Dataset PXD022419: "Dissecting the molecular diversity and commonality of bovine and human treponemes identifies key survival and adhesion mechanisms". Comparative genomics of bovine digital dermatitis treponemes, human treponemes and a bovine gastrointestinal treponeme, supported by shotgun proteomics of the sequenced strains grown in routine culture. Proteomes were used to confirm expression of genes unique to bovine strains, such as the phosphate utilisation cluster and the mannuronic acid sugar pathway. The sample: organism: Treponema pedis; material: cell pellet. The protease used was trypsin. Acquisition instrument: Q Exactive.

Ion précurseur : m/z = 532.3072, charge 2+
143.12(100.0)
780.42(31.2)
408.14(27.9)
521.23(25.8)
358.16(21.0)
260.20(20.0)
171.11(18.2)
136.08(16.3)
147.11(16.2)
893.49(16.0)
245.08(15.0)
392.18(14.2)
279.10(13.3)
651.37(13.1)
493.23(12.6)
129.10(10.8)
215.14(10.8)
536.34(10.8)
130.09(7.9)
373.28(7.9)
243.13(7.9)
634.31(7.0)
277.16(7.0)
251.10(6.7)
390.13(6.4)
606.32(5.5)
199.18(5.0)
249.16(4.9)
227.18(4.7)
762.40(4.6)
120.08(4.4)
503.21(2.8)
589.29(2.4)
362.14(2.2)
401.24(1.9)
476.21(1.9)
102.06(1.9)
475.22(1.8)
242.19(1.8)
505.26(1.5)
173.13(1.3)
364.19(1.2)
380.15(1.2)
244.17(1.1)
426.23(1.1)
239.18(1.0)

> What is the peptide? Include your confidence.
GIIEDYLIK
Confidence: secure
Other candidates: nothing close

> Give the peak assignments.
a2 143.12, y6 780.42, internal EDY 408.14, internal IEDY 521.23, internal IED 358.16, y2 260.20, b2 171.11, imm Y 136.08, y1 147.11, y7 893.49, internal ED 245.08, internal DYL 392.18, internal DY 279.10, y5 651.37, y1-18 129.10, internal IE-28 215.14, y4 536.34, y1-17 130.09, y3 373.28, internal IE 243.13, internal YL 277.16, internal DY-28 251.10, internal EDY-18 390.13, internal II-28 199.18, internal YL-28 249.16, internal II 227.18, y6-18 762.40, imm E 102.06, y2-18 242.19, internal DYLI 505.26

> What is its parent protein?
Lipoprotein (TPE_2011, S5ZVZ0, Treponema pedis), residues 344 to 352.